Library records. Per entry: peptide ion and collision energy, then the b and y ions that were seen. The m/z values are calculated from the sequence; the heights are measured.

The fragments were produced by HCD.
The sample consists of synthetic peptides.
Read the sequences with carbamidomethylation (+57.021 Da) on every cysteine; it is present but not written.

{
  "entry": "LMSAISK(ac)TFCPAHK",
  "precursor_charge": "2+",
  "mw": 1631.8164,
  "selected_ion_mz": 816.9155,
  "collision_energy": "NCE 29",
  "ms2": {"147.11": [7, "y1"], "245.13": [19, "b2"], "284.17": [7, "y2"], "332.16": [12, "b3"], "403.20": [22, "b4"], "452.26": [32, "y4"], "516.29": [5, "b5"], "559.28": [7, "y9++"], "612.29": [17, "y5"], "615.82": [7, "y10++"], "694.85": [23, "y12++"], "759.36": [23, "y6"], "760.37": [15, "y13++"], "860.41": [41, "y7"], "1030.51": [28, "y8"], "1117.55": [100, "y9"], "1230.63": [30, "y10"], "1301.67": [6, "y11"], "1388.70": [29, "y12"]}
}

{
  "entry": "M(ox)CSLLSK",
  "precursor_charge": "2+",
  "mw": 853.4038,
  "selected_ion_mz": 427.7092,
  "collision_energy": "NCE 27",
  "ms2": {"147.11": [31, "y1"], "234.14": [100, "y2"], "308.07": [24, "b2"], "347.23": [38, "y3"], "354.19": [2, "y6++"], "395.11": [10, "b3"], "460.31": [23, "y4"], "508.19": [12, "b4"], "547.34": [79, "y5"], "621.27": [4, "b5"], "707.38": [40, "y6"]}
}

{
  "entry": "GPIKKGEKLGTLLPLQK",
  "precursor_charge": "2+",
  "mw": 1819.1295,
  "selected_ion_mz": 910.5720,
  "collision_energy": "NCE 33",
  "ms2": {"147.11": [8, "y1"], "155.08": [35, "b2"], "268.17": [19, "b3"], "275.17": [19, "y2"], "388.26": [10, "y3"], "396.26": [6, "b4"], "485.31": [100, "y4"], "524.36": [12, "b5"], "581.38": [5, "b6"], "598.39": [13, "y5"], "668.42": [15, "b13++"], "710.42": [10, "b7"], "716.95": [15, "b14++"], "773.49": [8, "b15++"], "776.99": [11, "y14++"], "837.52": [9, "b16++"], "838.51": [9, "b8"], "869.55": [12, "y8"], "951.60": [10, "b9"], "982.63": [6, "y9"], "1222.75": [14, "b12"], "1296.79": [19, "y12"], "1335.84": [46, "b13"], "1424.88": [13, "y13"]}
}

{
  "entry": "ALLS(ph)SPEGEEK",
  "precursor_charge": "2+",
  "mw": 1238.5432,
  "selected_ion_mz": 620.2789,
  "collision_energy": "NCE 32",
  "ms2": {"147.11": [28, "y1"], "185.13": [100, "b2"], "276.16": [26, "y2"], "298.21": [8, "b3"], "344.66": [15, "y6++"], "462.22": [41, "y4"], "591.26": [14, "y5"], "688.31": [91, "y6"], "775.35": [45, "y7"], "942.35": [39, "y8"], "1093.44": [9, "b10"]}
}

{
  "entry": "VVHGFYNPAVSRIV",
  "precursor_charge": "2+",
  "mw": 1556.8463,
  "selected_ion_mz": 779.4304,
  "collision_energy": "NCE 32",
  "ms2": {"199.14": [2, "b2"], "336.20": [37, "b3"], "387.27": [2, "y3"], "393.22": [12, "b4"], "474.30": [9, "y4"], "540.29": [8, "b5"], "573.37": [4, "y5"], "644.41": [3, "y6"], "664.35": [3, "b12++"], "680.36": [100, "y12++"], "703.36": [5, "b6"], "720.89": [1, "b13++"], "729.90": [8, "y13++"], "741.46": [35, "y7"], "817.40": [5, "b7"], "855.50": [19, "y8"], "985.49": [2, "b9"], "1018.57": [28, "y9"], "1165.64": [20, "y10"], "1222.66": [62, "y11"], "1359.72": [9, "y12"]}
}

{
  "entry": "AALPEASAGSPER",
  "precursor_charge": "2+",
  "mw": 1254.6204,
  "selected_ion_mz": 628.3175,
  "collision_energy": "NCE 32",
  "ms2": {"143.08": [8, "b2"], "175.12": [3, "y1"], "256.17": [6, "b3"], "401.21": [6, "y3"], "488.25": [4, "y4"], "500.74": [100, "y10++"], "545.27": [19, "y5"], "557.28": [10, "y11++"], "616.30": [14, "y6"], "703.34": [29, "y7"], "774.37": [47, "y8"], "903.42": [22, "y9"], "1000.47": [78, "y10"], "1113.55": [2, "y11"]}
}

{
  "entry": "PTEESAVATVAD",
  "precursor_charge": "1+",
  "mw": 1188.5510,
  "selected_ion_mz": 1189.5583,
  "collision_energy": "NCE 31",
  "ms2": {"199.11": [13, "b2"], "328.15": [34, "b3"], "457.19": [100, "b4"], "544.22": [35, "b5"], "615.26": [96, "b6"], "714.33": [68, "b7"], "785.37": [44, "b8"], "886.42": [19, "b9"]}
}

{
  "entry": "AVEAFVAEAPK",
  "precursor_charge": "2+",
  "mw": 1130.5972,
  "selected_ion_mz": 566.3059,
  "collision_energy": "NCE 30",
  "ms2": {"147.11": [26, "y1"], "171.11": [82, "b2"], "244.17": [37, "y2"], "258.14": [1, "y5++"], "300.16": [39, "b3"], "315.20": [26, "y3"], "371.19": [20, "b4"], "381.21": [5, "y7++"], "444.25": [15, "y4"], "515.28": [62, "y5"], "518.26": [13, "b5"], "614.35": [50, "y6"], "617.33": [3, "b6"], "761.42": [60, "y7"], "832.46": [63, "y8"], "961.50": [100, "y9"]}
}

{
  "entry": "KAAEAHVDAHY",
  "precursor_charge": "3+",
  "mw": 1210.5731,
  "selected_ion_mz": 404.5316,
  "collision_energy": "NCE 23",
  "ms2": {"182.08": [28, "y1"], "304.66": [25, "b6++"], "319.14": [6, "y2"], "371.17": [9, "y6++"], "390.18": [14, "y3"], "400.22": [6, "b4"], "406.69": [35, "y7++"], "447.23": [6, "b9++"], "471.26": [6, "b5"], "505.20": [17, "y4"], "506.73": [37, "y9++"], "515.76": [28, "b10++"], "542.25": [100, "y10++"], "604.27": [28, "y5"], "608.32": [8, "b6"], "893.45": [5, "b9"]}
}

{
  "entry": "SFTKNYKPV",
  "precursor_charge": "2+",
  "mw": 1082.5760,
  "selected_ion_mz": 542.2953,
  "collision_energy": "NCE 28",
  "ms2": {"215.14": [100, "y2"], "235.11": [10, "b2"], "336.16": [4, "b3"], "343.23": [3, "y3"], "374.72": [2, "y6++"], "425.25": [12, "y7++"], "464.25": [2, "b4"], "483.76": [10, "b8++"], "498.78": [4, "y8++"], "506.30": [1, "y4"], "578.29": [9, "b5"], "620.34": [6, "y5"], "741.36": [20, "b6"], "748.44": [6, "y6"], "849.48": [12, "y7"], "869.45": [22, "b7"]}
}